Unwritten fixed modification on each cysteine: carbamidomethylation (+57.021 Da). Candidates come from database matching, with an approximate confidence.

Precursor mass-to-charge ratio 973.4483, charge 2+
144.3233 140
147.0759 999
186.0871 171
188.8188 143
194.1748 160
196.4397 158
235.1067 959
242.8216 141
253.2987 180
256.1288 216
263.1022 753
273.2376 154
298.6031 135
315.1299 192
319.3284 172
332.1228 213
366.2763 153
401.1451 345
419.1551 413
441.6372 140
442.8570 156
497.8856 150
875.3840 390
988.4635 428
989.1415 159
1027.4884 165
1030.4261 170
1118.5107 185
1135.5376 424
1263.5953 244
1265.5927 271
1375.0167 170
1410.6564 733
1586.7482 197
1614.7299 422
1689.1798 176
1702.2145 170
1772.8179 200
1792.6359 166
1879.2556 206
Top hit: DFSSVFQFLREEEGQQ
ID confidence: 0.99
PTMs: none | Formula: C86H124N22O30 | Cleavages seen: 8 of 15 | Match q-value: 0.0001 | From protein: 3-hydroxyisobutyrate dehydrogenase (HIBADH, A0A671UV77) | Position in protein: 315-330 | Organism: Sparus aurata | Observed mass: 1944.882 Da | Residues whose order the peaks leave open: D1-F2, S3-V5, R10-E13, G14-Q15
Explained peaks: [(147.0759, "y1"), (875.3840, "y7"), (988.4635, "y8"), (1135.5376, "y9"), (1263.5953, "y10"), (1410.6564, "y11"), (263.1022, "b2"), (1614.7299, "b13"), (315.1299, "y3-NH3"), (1118.5107, "y9-NH3"), (332.1228, "b3-H2O"), (419.1551, "b4-H2O"), (235.1067, "a2"), (1586.7482, "a13"), (186.0871, "internal GQ")]

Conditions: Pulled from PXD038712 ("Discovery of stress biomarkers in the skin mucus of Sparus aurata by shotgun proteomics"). Organism(s): Sparus aurata. Conditions of this sample: material: skin mucus; treatment: hypoxia. Protease used: trypsin. The mass spectrometer used for acquisition was Q Exactive.